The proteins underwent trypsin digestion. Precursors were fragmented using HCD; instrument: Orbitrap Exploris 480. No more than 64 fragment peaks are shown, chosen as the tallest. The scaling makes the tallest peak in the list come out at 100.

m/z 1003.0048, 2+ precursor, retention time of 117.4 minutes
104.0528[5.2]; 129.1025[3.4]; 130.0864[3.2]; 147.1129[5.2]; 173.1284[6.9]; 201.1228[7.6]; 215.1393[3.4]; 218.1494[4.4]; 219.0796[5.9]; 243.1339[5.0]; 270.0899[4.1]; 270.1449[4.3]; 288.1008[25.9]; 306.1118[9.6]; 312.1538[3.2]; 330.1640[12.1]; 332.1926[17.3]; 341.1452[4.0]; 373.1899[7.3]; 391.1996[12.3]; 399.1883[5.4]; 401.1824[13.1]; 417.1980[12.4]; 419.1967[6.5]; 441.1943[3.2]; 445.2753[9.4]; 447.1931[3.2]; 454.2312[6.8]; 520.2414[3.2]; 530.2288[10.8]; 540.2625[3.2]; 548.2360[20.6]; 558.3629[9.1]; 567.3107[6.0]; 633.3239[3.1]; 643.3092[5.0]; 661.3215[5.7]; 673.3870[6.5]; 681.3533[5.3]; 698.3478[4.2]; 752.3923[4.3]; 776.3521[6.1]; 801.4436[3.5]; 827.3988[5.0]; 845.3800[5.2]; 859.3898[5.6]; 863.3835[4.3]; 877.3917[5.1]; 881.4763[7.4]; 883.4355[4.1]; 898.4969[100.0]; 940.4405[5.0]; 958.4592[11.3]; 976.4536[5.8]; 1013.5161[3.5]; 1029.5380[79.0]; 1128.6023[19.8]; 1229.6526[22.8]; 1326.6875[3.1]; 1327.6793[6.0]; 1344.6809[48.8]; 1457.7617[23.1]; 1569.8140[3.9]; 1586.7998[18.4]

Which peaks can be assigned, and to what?
147.1129 (y1 +K), 218.1494 (y2 +A), 332.1926 (y3 +N), 445.2753 (y4 +I), 558.3629 (y5 +L), 673.3870 (y6 +D), 801.4436 (y7 +Q), 898.4969 (y8 +P), 1029.5380 (y9 +M), 1128.6023 (y10 +V), 1229.6526 (y11 +T), 1344.6809 (y12 +D), 1457.7617 (y13 +I), 1586.7998 (y14 +E), 219.0796 (b2 +MS), 306.1118 (b3 +S), 419.1967 (b4 +I), 548.2360 (b5 +E), 661.3215 (b6 +I), 776.3521 (b7 +D), 877.3917 (b8 +T), 976.4536 (b9 +V), 129.1025 (y1-H2O), 130.0864 (y1-NH3), 201.1228 (y2-NH3), 881.4763 (y8-NH3), 288.1008 (b3-H2O), 401.1824 (b4-H2O), 530.2288 (b5-H2O), 643.3092 (b6-H2O), 859.3898 (b8-H2O), 958.4592 (b9-H2O), 391.1996 (a4), 520.2414 (a5), 633.3239 (a6), 215.1393 (IE-CO internal), 243.1339 (IE internal), 312.1538 (SIE-H2O internal), 330.1640 (SIE internal), 341.1452 (PQD internal), 417.1980 (SSIE internal), 447.1931 (DTVM internal), 454.2312 (PQDL internal), 567.3107 (PQDLI internal), 681.3533 (PQDLIN internal), 104.0528 (immonium M)

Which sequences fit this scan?
MSSIEIDTVMPQDLINAK
ID confidence: near certain